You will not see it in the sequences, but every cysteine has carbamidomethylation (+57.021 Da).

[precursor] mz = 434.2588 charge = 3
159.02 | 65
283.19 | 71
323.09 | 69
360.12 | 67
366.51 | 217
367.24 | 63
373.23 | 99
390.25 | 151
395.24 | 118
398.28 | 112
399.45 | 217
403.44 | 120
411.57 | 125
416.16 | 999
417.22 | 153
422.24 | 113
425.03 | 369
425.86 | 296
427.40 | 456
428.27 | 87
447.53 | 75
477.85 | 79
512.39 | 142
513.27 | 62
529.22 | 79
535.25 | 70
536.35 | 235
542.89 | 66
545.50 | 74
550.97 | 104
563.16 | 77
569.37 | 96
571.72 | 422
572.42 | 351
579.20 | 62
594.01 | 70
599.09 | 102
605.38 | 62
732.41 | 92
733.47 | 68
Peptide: SAKPQGPVYLLK 90%
PTMs: none | Formula: C61H101N15O16 | Theoretical neutral mass: 1299.7551 Da | Precursor error: -0.4 ppm | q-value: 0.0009 | Residues the ladder does not order: S1-A2, K3-Q5, P7-V8, L10-K12
Fragment ions:
- y3+, 373.23
- y4+, 536.35
- y6+, 732.41
- y7++, 395.24
- y10++, 571.72
- b2+, 159.02
- b5+, 512.39
- b6+, 569.37
- b5+ M+1, 513.27

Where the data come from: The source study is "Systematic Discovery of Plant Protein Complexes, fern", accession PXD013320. Species: Ceratopteris richardii. Conditions of this sample: run type: fraction series; material: frond extract; extract: native extract, size exclusion chromatography. The digest was prepared with trypsin. Mass spectrometer: Orbitrap Fusion. Fragments were measured at unit resolution, so match them within 0.5 m/z.